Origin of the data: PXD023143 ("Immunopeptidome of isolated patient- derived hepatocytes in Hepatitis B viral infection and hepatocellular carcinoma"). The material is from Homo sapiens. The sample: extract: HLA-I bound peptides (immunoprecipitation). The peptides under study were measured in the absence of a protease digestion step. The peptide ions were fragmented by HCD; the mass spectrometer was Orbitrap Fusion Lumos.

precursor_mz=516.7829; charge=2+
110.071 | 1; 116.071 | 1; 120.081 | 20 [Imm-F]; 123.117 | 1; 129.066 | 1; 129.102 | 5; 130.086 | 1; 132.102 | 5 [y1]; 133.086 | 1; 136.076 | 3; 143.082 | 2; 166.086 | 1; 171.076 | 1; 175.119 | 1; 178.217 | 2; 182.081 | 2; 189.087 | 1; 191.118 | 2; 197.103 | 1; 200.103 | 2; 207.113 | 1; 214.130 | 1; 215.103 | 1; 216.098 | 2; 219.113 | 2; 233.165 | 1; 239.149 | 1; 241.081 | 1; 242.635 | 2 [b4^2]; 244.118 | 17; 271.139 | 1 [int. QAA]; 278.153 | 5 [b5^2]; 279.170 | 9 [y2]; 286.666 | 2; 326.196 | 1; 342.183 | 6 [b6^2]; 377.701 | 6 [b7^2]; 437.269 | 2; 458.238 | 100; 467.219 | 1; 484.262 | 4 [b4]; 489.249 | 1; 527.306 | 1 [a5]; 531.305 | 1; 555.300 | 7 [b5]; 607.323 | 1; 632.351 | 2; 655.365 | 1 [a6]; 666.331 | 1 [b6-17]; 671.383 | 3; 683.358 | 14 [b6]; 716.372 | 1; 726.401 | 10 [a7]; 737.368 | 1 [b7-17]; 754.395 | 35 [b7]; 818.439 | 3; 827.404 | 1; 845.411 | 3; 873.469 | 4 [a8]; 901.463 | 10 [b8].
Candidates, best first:
* RQQAAQAFI | 0.99
Elemental formula: C45H73N15O13 | Theoretical neutral mass: 1031.5512 Da | Bond coverage: 5 of 8 | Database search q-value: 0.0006 | From protein: U3 small nucleolar RNA-associated protein NOL7 (NOL7, Q9UMY1) | Position in protein: 186-194 | Observed mass: 1031.551 Da | Residues the ladder does not order: R1-A4